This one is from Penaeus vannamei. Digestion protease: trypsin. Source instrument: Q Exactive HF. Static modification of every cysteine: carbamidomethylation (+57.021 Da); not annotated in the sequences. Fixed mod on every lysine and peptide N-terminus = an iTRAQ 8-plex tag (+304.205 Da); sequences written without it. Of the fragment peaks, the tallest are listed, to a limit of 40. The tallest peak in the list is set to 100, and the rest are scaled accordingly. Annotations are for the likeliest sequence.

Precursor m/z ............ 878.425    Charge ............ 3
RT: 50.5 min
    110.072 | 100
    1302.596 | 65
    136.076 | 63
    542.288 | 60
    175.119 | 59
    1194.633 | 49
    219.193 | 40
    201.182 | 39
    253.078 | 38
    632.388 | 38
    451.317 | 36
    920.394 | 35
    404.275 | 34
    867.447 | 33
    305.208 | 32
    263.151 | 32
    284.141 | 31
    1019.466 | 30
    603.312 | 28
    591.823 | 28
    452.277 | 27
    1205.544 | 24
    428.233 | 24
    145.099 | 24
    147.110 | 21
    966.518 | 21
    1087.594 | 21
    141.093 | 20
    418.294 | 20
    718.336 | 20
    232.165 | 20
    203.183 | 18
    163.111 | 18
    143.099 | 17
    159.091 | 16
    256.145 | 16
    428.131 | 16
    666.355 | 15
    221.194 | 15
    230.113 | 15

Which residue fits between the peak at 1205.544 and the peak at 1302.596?
The gap is 97.052, which matches proline (P), residue mass 97.053.

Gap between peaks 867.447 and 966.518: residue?
The two peaks differ by 99.071; this matches valine (V), residue mass 99.068.

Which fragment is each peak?
y1+	175.119
y5+	603.312
y6+	718.336
y8+	920.394
y9+	1019.466
y10+	1205.544
y11+	1302.596
b1+	452.277
b5+	867.447
b6+	966.518
b8+	1194.633
b9++	666.355
internal PW-CO	256.145
internal PW	284.141
immonium H	110.072
immonium W	159.091

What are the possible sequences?
FSAQEVLDHPWVSDDEALDR
ID confidence: 99%

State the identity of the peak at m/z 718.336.
You are looking at y6+ at m/z 718.336, which corresponds to the last 6 residues (DEALDR), charge 1+.

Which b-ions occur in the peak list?
b1, b5, b6, b8 and b9.